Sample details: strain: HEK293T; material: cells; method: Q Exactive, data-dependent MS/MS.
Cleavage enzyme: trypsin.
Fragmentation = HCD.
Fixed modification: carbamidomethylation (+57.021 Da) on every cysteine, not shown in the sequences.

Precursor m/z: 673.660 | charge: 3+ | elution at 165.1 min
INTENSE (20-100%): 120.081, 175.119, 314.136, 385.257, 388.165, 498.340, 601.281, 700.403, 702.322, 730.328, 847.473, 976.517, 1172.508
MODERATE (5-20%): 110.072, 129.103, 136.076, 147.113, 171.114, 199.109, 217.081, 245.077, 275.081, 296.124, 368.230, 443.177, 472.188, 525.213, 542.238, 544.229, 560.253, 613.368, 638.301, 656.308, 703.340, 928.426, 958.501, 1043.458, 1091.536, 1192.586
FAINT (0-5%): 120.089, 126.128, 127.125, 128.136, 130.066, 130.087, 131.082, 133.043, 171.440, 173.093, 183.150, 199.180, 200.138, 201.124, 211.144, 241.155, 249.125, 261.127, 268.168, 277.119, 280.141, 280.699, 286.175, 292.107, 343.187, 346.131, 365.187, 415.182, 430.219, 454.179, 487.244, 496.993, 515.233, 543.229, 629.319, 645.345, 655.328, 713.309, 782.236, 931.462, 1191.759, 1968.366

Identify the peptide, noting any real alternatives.
RWSGNEPTDEFSDLPLR
Estimated probability: 99%

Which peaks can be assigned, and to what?
| m/z | ion |
|---|---|
| 120.081 | imm(F) |
| 171.114 | int PT-CO |
| 175.119 | y1 |
| 183.150 | int LP-CO |
| 199.109 | int PT |
| 211.144 | int LP |
| 217.081 | int TD |
| 245.077 | int DE |
| 249.125 | int EF-CO |
| 277.119 | int EF |
| 296.124 | int PTD-H2O |
| 314.136 | int PTD |
| 343.187 | b2 |
| 368.230 | y3-NH3 |
| 385.257 | y3 |
| 430.219 | b3 |
| 443.177 | int EPTD |
| 487.244 | b4 |
| 498.340 | y4 |
| 601.281 | b5 |
| 613.368 | y5 |
| 700.403 | y6 |
| 713.309 | b6-NH3 |
| 730.328 | b6 |
| 847.473 | y7 |
| 928.426 | b8 |
| 958.501 | y8-H2O |
| 976.517 | y8 |
| 1043.458 | b9 |
| 1091.536 | y9 |
| 1172.508 | b10 |
| 1192.586 | y10 |